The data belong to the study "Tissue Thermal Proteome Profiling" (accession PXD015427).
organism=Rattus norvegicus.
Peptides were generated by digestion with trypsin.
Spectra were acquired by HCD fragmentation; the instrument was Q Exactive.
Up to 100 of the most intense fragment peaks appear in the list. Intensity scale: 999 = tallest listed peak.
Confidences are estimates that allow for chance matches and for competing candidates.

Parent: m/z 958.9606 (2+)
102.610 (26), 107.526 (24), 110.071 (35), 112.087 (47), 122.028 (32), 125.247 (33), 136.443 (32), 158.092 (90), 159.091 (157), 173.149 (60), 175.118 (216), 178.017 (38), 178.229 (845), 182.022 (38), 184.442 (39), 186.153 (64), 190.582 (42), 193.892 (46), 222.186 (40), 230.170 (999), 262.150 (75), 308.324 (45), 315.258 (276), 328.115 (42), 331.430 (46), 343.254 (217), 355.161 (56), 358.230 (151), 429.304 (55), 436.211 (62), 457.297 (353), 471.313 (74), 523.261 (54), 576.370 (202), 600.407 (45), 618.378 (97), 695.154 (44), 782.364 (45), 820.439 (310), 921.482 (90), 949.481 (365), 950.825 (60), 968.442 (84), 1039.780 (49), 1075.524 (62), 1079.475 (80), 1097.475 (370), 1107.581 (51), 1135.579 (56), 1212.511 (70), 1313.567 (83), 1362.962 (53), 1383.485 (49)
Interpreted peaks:
mz,ion
175.12,y1
262.15,y2
436.21,y4
782.36,y8
968.44,y9
1097.48,y10
1212.51,y11
1313.57,y12
343.25,b1
457.30,b2
820.44,b5
949.48,b6
158.09,y1-NH3
1079.48,y10-H2O
315.26,a1
429.30,a2
576.37,a3
921.48,a6
112.09,immonium R-NH3
159.09,immonium W
230.17,intact tag
Peptide matches:
#1 (+229.16)-LNFTDEWSSTASSSR: 0.99
Mods: a TMT 6/10/11-plex tag on the N-terminus
Calculated monoisotopic mass: 1915.9115 Da
Precursor mass error: -2.5 ppm
Bonds covered: 10 of 14
From protein: DDB1- and CUL4-associated factor 6 (Dcaf6, A0A8I5ZQH9)
Organism: Rattus norvegicus
Precursor neutral mass: 1915.907 Da